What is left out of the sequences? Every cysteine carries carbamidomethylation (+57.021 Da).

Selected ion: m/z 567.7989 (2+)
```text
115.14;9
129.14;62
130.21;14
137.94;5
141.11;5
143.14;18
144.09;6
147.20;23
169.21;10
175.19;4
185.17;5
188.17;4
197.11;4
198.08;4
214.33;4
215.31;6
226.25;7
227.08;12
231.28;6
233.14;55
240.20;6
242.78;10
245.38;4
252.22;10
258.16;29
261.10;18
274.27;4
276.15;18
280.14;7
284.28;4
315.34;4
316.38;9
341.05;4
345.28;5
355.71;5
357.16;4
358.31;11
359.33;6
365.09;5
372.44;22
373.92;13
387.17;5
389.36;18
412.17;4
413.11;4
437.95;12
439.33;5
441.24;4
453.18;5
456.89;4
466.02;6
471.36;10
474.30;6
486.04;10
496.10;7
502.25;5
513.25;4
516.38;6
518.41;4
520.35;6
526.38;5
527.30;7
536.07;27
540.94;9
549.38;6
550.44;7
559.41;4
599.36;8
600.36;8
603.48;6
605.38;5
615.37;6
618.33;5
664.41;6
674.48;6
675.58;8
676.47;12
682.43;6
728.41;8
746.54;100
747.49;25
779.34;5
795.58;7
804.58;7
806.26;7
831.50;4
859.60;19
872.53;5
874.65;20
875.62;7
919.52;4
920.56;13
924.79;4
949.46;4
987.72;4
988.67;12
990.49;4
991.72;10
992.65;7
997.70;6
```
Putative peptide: M[Oxidation]LKPEMIEK
Confidence: high
Modifications: oxidation on M1; Monoisotopic mass: 1133.5825 Da; Backbone bonds with an ion: 6 of 8
Peak labels:
m/z 147.20: y1
m/z 276.15: y2
m/z 520.35: y4
m/z 746.54: y6
m/z 874.65: y7
m/z 437.95: y7^2
m/z 987.72: y8
m/z 615.37: b5
m/z 859.60: b7
m/z 988.67: b8
m/z 129.14: y1-H2O
m/z 233.14: a2
m/z 261.10: b2 or y4^2
m/z 372.44: b3-NH3 or y3-NH3
m/z 373.92: y6^2 or b6^2
m/z 389.36: b3 or y3
m/z 747.49: y6 isotope
m/z 875.62: y7 isotope

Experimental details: The proteins had been digested by trypsin. Dissociation method: HCD. Fragment masses are of low resolution, good to about 0.5 m/z.